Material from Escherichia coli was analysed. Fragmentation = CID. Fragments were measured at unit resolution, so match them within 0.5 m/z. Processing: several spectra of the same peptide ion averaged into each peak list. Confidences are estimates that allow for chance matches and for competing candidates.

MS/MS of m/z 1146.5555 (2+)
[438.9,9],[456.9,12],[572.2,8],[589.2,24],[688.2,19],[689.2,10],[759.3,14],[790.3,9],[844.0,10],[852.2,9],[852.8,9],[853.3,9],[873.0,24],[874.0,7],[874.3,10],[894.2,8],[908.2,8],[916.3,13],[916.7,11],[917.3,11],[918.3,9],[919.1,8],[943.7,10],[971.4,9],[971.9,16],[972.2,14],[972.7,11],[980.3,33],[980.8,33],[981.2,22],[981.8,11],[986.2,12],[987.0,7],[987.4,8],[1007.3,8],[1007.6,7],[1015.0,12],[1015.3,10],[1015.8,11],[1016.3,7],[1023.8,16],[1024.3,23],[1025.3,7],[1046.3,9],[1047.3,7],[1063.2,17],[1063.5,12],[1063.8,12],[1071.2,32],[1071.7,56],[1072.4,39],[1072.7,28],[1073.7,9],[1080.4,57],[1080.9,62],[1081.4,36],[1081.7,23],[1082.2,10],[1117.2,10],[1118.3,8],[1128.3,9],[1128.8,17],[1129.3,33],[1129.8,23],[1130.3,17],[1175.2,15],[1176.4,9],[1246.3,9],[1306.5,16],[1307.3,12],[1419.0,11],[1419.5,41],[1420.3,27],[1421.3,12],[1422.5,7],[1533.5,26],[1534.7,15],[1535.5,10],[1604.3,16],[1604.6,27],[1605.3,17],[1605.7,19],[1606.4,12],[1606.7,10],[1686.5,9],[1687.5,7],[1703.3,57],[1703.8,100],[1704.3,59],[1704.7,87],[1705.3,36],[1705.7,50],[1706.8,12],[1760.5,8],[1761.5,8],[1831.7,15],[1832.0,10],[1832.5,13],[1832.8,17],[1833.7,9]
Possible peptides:
#1 HIGPDAAQQQEMLNAVGAQSLN | 99%
Molecular formula: C95H154N30O34S | Theoretical neutral mass: 2291.0964 Da | Cleavages seen: 10 of 21 | Source protein: Glycine dehydrogenase (decarboxylating) (gcvP, P33195) | Protein positions: 18-39 | Stretches of unproven order: H1-Q8, E11-M12, G17-A18, S20-L21
Marked peaks: y6-NH3 at 572.2 | y6 at 589.2 | y7 at 688.2 | y7 M+1 at 689.2 | y8 at 759.3 | b8 at 790.3 | b19 2+ at 980.3 | y10 at 986.2 | b10 at 1046.3 | b10 M+1 at 1047.3 | b21 2+ at 1080.4 | y12 at 1246.3 | b12 at 1306.5 | b12 M+1 at 1307.3 | b13 at 1419.5 | b13 M+1 at 1420.3 | b14 at 1533.5 | b14 M+1 at 1534.7 | b15 at 1604.6 | b16 at 1703.8 | b18 at 1831.7